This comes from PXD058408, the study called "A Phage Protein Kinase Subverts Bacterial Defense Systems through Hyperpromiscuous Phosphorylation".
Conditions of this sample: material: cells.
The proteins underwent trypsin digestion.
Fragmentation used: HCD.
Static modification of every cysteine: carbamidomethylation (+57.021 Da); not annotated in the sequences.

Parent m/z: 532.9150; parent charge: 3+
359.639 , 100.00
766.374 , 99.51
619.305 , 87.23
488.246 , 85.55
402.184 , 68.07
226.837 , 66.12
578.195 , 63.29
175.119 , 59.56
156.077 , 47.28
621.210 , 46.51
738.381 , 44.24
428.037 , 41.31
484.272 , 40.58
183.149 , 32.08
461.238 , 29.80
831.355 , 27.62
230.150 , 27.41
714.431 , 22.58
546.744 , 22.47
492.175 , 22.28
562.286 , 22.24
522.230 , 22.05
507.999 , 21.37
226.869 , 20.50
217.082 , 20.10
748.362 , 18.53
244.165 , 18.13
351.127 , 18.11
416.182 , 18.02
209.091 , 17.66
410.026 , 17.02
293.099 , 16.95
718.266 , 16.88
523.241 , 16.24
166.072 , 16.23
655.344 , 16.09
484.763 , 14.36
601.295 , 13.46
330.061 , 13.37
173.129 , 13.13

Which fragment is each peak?
359.64  b6^2
416.18  b7^2
461.24  y5
492.18  b4
562.29  y6
601.30  y7-18
619.31  y7
621.21  b5
718.27  b6
748.36  y8-18
766.37  y8
831.36  b7

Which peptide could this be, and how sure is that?
  CGHHEPIFGTGGAEK	firm

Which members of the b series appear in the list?
b4, b5, b6 and b7.

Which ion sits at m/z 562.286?
m/z 562.286: y6, the last 6 residues (TGGAEK), charge 1+.